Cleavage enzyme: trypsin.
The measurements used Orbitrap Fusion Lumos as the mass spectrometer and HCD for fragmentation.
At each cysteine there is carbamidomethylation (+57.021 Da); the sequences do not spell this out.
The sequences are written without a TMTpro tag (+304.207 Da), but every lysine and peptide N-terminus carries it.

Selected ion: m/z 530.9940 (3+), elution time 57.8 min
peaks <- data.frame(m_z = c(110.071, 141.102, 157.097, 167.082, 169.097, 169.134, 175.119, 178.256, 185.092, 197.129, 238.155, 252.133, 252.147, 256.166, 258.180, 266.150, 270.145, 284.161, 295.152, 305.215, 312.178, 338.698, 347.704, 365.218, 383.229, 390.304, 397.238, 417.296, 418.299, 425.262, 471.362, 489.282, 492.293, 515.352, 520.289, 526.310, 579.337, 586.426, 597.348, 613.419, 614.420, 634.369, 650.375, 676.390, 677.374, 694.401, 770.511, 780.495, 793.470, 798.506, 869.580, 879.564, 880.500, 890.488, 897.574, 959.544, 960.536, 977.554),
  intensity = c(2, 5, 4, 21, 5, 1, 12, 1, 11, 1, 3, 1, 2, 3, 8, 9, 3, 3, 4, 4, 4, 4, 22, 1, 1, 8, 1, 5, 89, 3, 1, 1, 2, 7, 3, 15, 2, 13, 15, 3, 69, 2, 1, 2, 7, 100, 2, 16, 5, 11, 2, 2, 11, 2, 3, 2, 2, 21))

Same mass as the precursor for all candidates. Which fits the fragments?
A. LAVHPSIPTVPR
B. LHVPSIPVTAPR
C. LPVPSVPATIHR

The answer is C. Ion matches (b and y): 2 for A, 2 for B and 17 for C.

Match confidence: 99%
Assigned peaks:
- 694.401: y6
- 418.299: b1
- 614.420: b3
- 347.704: y6++
- 977.554: y9
- 167.082: internal PS-H2O
- 780.495: b5-H2O
- 597.348: y5
- 526.310: y4
- 586.426: a3
- 175.119: y1
- 185.092: internal PS
- 798.506: b5
- 880.500: y8
- 266.150: internal VPS-H2O
- 390.304: a1
- 515.352: b2
- 677.374: y6-NH3
- 141.102: internal PA-CO
- 793.470: y7
- 169.097: internal PA
- 338.698: y6-H2O++
- 312.178: y2
- 157.097: internal PS-CO
- 295.152: y2-NH3
- 305.215: whole tag
- 425.262: y3
- 897.574: b6
- 520.289: internal PATIH
- 284.161: internal VPS
- 270.145: internal PAT
- 676.390: y6-H2O
- 959.544: y9-H2O
- 110.071: immonium H
- 869.580: a6
- 960.536: y9-NH3
- 579.337: y5-H2O
- 879.564: b6-H2O
- 770.511: a5
- 489.282: y9++
- 397.238: y7++
- 197.129: internal PV
- 169.134: internal PV-CO
- 383.229: internal VPSV
- 252.133: internal PAT-H2O